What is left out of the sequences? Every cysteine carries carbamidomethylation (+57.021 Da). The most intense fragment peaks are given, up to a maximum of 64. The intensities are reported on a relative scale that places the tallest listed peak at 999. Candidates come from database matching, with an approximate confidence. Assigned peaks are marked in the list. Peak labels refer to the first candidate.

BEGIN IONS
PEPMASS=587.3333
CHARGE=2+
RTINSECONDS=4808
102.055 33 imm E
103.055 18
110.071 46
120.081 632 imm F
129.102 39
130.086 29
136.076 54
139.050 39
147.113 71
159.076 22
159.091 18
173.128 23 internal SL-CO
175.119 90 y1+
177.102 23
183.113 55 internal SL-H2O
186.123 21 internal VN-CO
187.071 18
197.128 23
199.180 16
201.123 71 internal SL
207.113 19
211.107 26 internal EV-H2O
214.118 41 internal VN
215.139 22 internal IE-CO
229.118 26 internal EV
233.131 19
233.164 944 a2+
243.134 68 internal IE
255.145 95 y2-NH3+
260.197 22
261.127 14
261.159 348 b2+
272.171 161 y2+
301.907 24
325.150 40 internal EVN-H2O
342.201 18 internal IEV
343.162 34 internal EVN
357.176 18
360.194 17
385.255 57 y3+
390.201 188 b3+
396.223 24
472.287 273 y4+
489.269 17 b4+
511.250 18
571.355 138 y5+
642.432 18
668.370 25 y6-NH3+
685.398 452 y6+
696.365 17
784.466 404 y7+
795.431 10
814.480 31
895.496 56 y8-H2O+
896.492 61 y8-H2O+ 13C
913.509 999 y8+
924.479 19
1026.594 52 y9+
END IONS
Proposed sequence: FIEVNVSLPR, very high, 99%
Theoretical neutral mass: 1172.6554 Da | Precursor error: -2.8 ppm | Explained intensity: 89% | Cleavages seen: 9 of 9 | Source protein: Leukocyte elastase inhibitor (SERPINB1, P30740) | Stretches of unproven order: none

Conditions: The origin of the sample is Homo sapiens. Sample details: material: saliva; clinical group: healthy; fraction: 8. Fragmentation used: HCD.